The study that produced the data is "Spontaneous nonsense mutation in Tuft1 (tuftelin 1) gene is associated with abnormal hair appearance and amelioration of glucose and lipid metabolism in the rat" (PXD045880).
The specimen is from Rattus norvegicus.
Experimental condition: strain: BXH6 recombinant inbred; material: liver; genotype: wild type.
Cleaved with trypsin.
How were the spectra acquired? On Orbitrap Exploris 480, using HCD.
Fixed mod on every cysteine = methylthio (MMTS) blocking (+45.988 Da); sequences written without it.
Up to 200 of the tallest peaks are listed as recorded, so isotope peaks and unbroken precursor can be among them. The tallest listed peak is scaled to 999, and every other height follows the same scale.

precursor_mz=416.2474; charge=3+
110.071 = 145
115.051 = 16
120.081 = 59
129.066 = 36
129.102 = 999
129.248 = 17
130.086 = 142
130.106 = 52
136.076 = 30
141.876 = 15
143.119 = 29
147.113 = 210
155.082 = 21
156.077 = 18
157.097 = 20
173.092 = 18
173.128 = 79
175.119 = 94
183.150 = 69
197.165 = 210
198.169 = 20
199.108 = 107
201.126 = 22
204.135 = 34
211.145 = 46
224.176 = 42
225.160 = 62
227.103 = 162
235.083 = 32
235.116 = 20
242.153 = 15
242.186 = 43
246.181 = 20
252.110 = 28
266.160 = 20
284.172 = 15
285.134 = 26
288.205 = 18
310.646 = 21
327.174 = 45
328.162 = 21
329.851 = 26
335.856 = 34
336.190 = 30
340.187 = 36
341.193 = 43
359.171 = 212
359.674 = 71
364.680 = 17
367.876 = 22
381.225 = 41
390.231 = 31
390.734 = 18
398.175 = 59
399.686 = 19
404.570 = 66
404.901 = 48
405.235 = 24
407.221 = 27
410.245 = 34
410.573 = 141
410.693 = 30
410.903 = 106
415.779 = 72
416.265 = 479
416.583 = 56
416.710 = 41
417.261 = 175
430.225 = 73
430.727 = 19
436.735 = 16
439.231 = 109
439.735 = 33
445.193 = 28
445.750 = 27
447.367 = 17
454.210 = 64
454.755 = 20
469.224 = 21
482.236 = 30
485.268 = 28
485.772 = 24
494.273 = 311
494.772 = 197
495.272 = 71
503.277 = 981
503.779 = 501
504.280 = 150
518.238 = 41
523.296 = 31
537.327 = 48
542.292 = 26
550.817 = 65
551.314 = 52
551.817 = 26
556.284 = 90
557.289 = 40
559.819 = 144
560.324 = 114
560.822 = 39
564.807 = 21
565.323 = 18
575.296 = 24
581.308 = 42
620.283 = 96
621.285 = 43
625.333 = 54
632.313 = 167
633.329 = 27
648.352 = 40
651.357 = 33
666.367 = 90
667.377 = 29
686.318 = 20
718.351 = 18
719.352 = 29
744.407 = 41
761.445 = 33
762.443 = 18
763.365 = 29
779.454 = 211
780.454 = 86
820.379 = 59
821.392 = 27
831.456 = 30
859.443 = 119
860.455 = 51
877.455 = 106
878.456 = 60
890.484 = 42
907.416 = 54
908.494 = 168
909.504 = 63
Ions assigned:
- 110.071: immonium H
- 129.102: y1-H2O
- 130.086: y1-NH3
- 130.106: y1-H2O 13C
- 147.113: y1
- 183.150: internal LP-CO
- 199.108: internal PE-CO
- 211.145: internal LP
- 224.176: b2-H2O
- 225.160: b2-NH3
- 227.103: internal PE
- 242.186: b2
- 266.160: y2-H2O
- 284.172: y2
- 335.856: y8 3+
- 336.190: y8 3+ 13C
- 340.187: internal LPE
- 381.225: y3
- 390.231: y6 2+
- 390.734: y6 2+ 13C
- 410.245: prec-H2O 3+
- 410.573: prec-NH3 3+
- 410.903: prec-NH3 3+ 13C
- 445.750: y7-H2O 2+
- 454.755: y7 2+
- 494.273: y8-H2O 2+
- 494.772: y8-H2O 2+ 13C
- 495.272: y8-H2O 2+ 13C2
- 503.277: y8 2+
- 503.779: y8 2+ 13C
- 504.280: y8 2+ 13C2
- 537.327: y4
- 550.817: b9 2+
- 551.314: b9 2+ 13C
- 551.817: b9 2+ 13C2
- 559.819: y9 2+
- 560.324: y9 2+ 13C
- 560.822: y9 2+ 13C2
- 625.333: internal PELER
- 648.352: y5-H2O
- 666.367: y5
- 667.377: y5 13C
- 761.445: y6-H2O
- 762.443: y6-H2O 13C
- 779.454: y6
- 780.454: y6 13C
- 890.484: y7-H2O
- 908.494: y7
- 909.504: y7 13C
Best candidate: KLPELERPHK, 99%
Modified residues: none
Theoretical neutral mass: 1245.7194 Da
Precursor error: +0.8 ppm
Cleavages seen: 9 of 9
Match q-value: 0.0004
Protein's organism: Rattus norvegicus
Observed mass: 1245.720 Da